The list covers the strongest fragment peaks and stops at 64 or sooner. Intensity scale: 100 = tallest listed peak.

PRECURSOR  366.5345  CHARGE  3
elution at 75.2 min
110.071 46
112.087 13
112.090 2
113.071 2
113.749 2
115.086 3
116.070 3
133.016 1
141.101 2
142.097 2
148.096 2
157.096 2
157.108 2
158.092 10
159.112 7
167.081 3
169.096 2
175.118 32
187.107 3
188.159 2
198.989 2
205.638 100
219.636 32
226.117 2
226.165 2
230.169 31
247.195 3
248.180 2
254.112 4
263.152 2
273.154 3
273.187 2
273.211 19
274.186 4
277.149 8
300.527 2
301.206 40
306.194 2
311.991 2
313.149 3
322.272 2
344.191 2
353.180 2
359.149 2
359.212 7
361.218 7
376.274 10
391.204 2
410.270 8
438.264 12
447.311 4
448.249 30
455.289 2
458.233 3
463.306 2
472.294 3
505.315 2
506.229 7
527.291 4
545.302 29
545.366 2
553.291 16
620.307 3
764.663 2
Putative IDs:
  (+229.16)-AHDPSSVR (prob. 99%)
Formula: C43[13C]4H77N14[15N]O15
Theoretical neutral mass: 1096.5828 Da
Mass error: -1.0 ppm
Bond coverage: 7 of 7
Source protein: TRAF3-interacting protein 1 (CHLRE_11g467739v5, A8JBY2)
Taxon: Chlamydomonas reinhardtii
Observed mass: 1096.582 Da
Order not fixed by the main ion series: none
Marked peaks: y1 (175.118), y2 (274.186), y3 (361.218), y4 (448.249), y5 (545.302), y5^2 (273.154), b1 (301.206), b2 (438.264), b2^2 (219.636), b3 (553.291), b3^2 (277.149), y1-H2O (157.108), y1-NH3 (158.092), y3-NH3 (344.191), y5-H2O (527.291), a1 (273.211), a2 (410.270), int. SV-CO (159.112), int. SV-H2O (169.096), int. SV (187.107), immonium H (110.071), immonium R-NH3 (112.087), cleaved tag (230.169)

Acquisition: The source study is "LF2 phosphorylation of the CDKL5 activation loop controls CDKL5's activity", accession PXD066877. The sample derives from Chlamydomonas reinhardtii. Experimental condition: method: TMT 6-plex, Q Exactive Plus. The protein sample was treated with trypsin for digestion. Fragmentation = HCD.